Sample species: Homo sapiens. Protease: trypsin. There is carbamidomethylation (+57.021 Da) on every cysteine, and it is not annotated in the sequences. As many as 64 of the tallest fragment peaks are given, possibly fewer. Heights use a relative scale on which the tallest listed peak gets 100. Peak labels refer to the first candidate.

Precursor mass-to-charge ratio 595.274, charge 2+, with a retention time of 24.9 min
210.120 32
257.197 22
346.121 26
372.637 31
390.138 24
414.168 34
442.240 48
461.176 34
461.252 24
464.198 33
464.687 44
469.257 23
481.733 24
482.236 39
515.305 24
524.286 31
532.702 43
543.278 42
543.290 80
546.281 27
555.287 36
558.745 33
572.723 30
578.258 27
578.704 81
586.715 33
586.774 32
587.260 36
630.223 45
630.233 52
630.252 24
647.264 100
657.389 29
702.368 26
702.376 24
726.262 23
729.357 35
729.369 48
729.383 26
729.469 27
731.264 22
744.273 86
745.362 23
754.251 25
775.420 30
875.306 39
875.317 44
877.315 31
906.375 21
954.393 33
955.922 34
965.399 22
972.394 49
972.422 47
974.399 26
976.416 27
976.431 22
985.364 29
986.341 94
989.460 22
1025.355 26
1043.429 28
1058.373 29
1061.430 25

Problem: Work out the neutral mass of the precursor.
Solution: It is 1188.533 Da, since (m/z − 1.00728) × 2 gives that value.

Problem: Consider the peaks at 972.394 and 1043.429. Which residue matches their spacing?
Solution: Peak-to-peak difference 71.035; matches alanine (A), residue mass 71.037.

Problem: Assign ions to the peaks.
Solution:
y3+	461.176
y4+	647.264
y7+	976.416
b4+	442.240
b5+	543.290
b6+	729.369
b7+	972.394
b8+	1043.429
y4-NH3+	630.233
b7-H2O+	954.393
p-H3PO4++	546.281

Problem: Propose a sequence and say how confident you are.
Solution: GRDLTWY[+79.9663]AK
Reliability: 99%
Other contenders: none

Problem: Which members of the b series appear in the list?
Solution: b4, b5, b6, b7 and b8.

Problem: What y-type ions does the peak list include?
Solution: y3, y4 and y7.

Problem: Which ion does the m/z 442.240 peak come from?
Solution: The signal at m/z 442.240 is annotated b4+: the first 4 residues (GRDL), charge 1+.

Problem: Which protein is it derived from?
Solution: Multiple myeloma tumor-associated protein 2 (MMTAG2, Q9BU76), residues 45 to 53.